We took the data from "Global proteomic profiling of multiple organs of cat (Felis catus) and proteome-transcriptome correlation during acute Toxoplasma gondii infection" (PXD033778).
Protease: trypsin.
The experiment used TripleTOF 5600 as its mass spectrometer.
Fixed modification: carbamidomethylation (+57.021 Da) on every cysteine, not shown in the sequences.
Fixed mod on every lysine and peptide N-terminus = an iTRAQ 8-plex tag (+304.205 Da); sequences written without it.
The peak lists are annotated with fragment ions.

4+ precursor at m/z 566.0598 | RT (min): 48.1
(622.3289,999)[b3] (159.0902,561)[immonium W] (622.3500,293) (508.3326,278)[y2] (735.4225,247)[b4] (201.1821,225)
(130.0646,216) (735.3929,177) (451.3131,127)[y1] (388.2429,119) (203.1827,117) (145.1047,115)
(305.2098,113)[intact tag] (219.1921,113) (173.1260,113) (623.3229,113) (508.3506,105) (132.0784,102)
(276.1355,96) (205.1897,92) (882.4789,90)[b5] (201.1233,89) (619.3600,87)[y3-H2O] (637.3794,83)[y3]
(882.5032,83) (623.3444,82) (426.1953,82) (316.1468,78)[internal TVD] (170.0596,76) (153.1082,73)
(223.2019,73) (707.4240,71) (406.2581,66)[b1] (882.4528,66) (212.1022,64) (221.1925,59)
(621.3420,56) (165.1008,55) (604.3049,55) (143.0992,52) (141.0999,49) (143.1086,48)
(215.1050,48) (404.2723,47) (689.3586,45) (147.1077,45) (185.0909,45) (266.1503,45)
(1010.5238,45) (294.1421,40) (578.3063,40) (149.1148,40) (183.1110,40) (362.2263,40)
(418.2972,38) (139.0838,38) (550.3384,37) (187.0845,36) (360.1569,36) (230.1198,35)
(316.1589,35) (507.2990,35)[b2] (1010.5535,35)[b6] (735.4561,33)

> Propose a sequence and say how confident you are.
TTDIFQTVDLWEGK, near certain

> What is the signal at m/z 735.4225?
The signal at m/z 735.4225 corresponds to b4, namely the first 4 residues (TTDI), charge 1+.